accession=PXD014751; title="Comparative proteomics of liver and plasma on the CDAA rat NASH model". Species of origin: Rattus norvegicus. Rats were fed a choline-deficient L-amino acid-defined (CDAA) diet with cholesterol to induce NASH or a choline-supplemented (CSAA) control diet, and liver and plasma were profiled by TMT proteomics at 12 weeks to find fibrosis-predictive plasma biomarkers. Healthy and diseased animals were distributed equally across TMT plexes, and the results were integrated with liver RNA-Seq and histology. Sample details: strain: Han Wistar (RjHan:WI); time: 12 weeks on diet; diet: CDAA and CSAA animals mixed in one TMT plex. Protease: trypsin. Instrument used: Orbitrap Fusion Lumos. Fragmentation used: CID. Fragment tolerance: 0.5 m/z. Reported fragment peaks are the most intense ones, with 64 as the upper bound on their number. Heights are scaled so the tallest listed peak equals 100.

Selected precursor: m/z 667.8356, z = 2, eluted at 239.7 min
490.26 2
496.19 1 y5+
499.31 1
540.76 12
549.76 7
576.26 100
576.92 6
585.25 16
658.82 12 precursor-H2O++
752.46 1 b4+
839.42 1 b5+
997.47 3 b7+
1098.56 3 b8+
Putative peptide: [TMT6plex]-MMFLSSATAF (probable, 90%)
Molecular formula: C58[13C]4H96N11[15N]O16S2
Monoisotopic mass: 1333.6613 Da
Intensity explained: 13%
Bonds covered: 4 of 9
Protein match: Microsomal glutathione S-transferase 1 (Mgst1, P08011)
Neutral mass: 1333.657 Da
Peptide ends: one end was not made by the enzyme